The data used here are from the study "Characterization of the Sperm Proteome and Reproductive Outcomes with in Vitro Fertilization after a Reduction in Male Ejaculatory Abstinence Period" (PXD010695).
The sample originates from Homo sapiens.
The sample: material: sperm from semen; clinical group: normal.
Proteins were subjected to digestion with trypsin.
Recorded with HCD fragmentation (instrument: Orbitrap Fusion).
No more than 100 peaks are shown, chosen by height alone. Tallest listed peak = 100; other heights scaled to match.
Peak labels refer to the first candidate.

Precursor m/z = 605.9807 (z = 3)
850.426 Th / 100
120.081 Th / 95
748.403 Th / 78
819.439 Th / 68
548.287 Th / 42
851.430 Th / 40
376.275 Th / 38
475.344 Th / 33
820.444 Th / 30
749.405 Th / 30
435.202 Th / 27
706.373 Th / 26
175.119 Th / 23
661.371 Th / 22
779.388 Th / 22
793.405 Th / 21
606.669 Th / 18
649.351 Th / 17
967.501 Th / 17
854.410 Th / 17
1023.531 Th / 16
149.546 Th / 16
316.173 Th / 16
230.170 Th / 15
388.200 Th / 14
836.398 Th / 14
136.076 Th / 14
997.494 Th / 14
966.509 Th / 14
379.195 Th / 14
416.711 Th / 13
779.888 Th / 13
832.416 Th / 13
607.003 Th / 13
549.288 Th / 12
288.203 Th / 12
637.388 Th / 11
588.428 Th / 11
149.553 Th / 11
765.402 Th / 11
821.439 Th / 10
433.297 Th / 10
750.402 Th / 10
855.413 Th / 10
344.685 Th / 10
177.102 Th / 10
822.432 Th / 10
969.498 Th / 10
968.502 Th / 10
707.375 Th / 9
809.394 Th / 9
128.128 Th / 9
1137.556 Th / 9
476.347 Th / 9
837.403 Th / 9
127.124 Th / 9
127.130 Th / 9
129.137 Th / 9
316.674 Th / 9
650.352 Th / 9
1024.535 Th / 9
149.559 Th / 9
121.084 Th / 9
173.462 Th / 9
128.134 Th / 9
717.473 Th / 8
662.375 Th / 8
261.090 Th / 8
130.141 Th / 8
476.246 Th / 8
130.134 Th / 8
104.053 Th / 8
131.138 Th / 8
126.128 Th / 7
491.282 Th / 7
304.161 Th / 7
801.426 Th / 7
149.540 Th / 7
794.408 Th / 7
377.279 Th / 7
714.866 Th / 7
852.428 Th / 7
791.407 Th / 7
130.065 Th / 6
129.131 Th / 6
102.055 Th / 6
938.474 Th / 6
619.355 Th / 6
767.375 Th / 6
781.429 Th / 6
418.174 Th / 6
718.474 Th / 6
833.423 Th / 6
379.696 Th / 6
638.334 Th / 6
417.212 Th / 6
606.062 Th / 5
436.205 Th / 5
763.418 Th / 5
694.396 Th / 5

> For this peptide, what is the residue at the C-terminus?
The residue is arginine (R).

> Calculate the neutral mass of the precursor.
Subtract 1.00728 from the m/z and multiply the result by 3: 1814.920 Da.

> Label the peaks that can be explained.
850.43 (b8); 120.08 (imm. F); 748.40 (y6); 819.44 (y7); 548.29 (y4); 851.43 (b8 M+1); 820.44 (y7 M+1); 749.41 (y6 M+1); 435.20 (y3); 706.37 (b6); 175.12 (y1); 661.37 (y5); 793.41 (b7); 649.35 (b5); 1023.53 (y9); 230.17 (tag ion); 997.49 (b9); 966.51 (y8); 832.42 (b8-H2O); 549.29 (y4 M+1); 750.40 (y6 M+2); 822.43 (a8); 969.50 (a9); 707.38 (b6 M+1); 128.13 (tag reporter); 1137.56 (b11-H2O); 127.12 (tag reporter); 127.13 (tag reporter); 129.14 (tag reporter); 650.35 (b5 M+1); 1024.54 (y9 M+1); 121.08 (imm. F M+1); 128.13 (tag reporter); 662.38 (y5 M+1); 261.09 (internal ME); 130.14 (tag reporter); 130.13 (tag reporter); 104.05 (imm. M); 131.14 (tag reporter); 126.13 (tag reporter); 491.28 (b3); 304.16 (y2); 801.43 (y7-H2O); 794.41 (b7 M+1); 852.43 (b8 M+2); 129.13 (tag reporter); 102.06 (imm. E); 418.17 (y3-NH3); 833.42 (b8-H2O M+1); 436.21 (y3 M+1)

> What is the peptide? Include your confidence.
[TMT6plex]-FGGGTGSGFASLLMER (confident)

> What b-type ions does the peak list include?
b3, b5, b6, b7, b8 and b9.

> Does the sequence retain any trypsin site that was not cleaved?
Missed cleavages: none.